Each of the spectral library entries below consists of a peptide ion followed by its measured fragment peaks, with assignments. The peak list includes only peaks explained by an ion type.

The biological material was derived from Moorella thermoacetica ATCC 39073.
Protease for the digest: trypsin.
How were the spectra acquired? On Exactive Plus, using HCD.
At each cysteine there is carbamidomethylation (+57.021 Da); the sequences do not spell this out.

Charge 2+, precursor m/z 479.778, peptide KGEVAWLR
72.081 <28.7> [imm. V], 84.045 <10.4> [imm. E-H2O], 84.081 <72.2> [imm. K-NH3], 86.097 <100.0> [imm. L/I],
101.108 <4.2> [a1], 102.055 <13.6> [imm. E], 112.087 <2.9> [imm. R-NH3], 158.092 <3.0> [y1-NH3],
169.097 <4.2> [b2-NH3], 175.119 <23.5> [y1], 186.123 <3.4> [b2], 471.264 <5.9> [precursor-NH3²⁺],
474.281 <4.4> [y3], 545.319 <7.4> [y4], 644.389 <6.2> [y5], 773.433 <4.6> [y6],
830.450 <20.8> [y7]
Confidence in the match: very strong, 99%

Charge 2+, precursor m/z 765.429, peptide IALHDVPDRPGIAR
110.072 <35.1> [imm. H], 112.087 <8.5> [imm. R-NH3], 157.109 <9.1> [y1-H2O], 175.119 <82.8> [y1],
185.129 <12.4> [b2], 253.093 <19.0> [internal-HD], 352.164 <8.4> [internal-HDV], 366.176 <15.0> [internal-LHD],
407.278 <9.8> [a4], 435.272 <14.8> [b4], 490.786 <100.0> [y9²⁺], 513.315 <39.3> [y5],
548.299 <10.0> [y10²⁺], 550.298 <63.1> [b5], 608.317 <19.4> [y11-NH3²⁺], 616.827 <18.7> [y11²⁺],
649.367 <40.3> [b6], 652.392 <9.3> [y6-NH3], 669.416 <64.1> [y6], 673.373 <17.4> [y12²⁺],
708.889 <10.0> [y13²⁺], 756.431 <18.6> [precursor-H2O²⁺], 756.922 <49.9> [precursor-NH3²⁺], 861.446 <37.6> [b8],
864.467 <36.9> [y8-NH3], 881.496 <18.9> [y8], 963.537 <8.9> [y9-NH3], 980.567 <31.7> [y9],
1017.552 <13.8> [b9], 1078.567 <16.9> [y10-NH3], 1355.749 <17.4> [b13]
Confidence in the match: very strong, 99%

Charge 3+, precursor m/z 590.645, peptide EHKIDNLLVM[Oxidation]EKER
175.119 <62.9> [y1], 240.134 <11.1> [internal-EK-H2O], 249.098 <69.2> [b2-H2O], 258.144 <11.2> [internal-EK],
267.108 <56.1> [b2], 343.162 <20.6> [internal-IDN], 354.671 <18.2> [y5²⁺], 372.205 <12.7> [y6-CH4SO²⁺],
377.190 <11.9> [b3-H2O], 404.205 <23.4> [y6²⁺], 416.718 <18.3> [b7-H2O²⁺], 417.212 <17.5> [b7-NH3²⁺],
432.258 <22.4> [y3], 490.274 <11.7> [b4-H2O], 547.632 <15.0> [y13³⁺], 561.298 <41.5> [y4],
584.641 <25.3> [precursor-H2O³⁺], 605.303 <11.3> [b5-H2O], 631.824 <15.3> [y10²⁺], 644.336 <75.5> [y5-CH4SO],
656.367 <11.4> [y11-CH4SO²⁺], 688.364 <16.7> [y11²⁺], 708.333 <70.0> [y5], 719.344 <17.7> [b6-H2O],
743.404 <100.0> [y12-H2O²⁺], 752.414 <34.9> [y12²⁺], 807.402 <77.5> [y6], 832.430 <28.8> [b7-H2O],
856.486 <34.3> [y7-CH4SO], 920.483 <27.2> [y7]
Confidence in the match: very strong, 99%